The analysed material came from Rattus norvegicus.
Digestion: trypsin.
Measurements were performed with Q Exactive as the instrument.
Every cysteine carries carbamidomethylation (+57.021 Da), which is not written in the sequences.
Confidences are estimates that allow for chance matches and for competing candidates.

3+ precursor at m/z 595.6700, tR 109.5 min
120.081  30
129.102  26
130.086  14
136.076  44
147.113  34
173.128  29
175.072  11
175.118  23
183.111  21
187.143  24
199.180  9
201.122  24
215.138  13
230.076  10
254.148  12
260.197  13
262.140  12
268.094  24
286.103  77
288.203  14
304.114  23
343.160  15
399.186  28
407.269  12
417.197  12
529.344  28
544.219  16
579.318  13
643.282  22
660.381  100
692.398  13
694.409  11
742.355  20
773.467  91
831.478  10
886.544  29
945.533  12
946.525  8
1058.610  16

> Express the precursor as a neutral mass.
Mass (neutral) 1783.988 Da, computed as (m/z − 1.00728) × 3.

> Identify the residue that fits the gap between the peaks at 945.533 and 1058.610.
It works out to 113.077, which fits leucine or isoleucine (L/I) (residue mass 113.084).

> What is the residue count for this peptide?
Its length is 16 residues.

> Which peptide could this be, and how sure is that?
LSALDNLLNHSSIFLK
Conf.: strong

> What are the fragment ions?
immonium F	120.08
y1-H2O	129.10
y1-NH3	130.09
y1	147.11
a2	173.13
b2-H2O	183.11
b2	201.12
b3-H2O	254.15
y2	260.20
y3	407.27
y6	694.41
y7	831.48
y8	945.53
y9	1058.61

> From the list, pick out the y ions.
y1, y2, y3, y6, y7, y8 and y9.

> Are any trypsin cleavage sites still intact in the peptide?
None were missed.

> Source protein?
Hypoxia up-regulated protein 1 (Hyou1, Q63617), residues 822 to 837.

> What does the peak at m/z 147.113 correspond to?
The ion observed at m/z 147.113 is y1. It represents the last residue (K), charge 1+.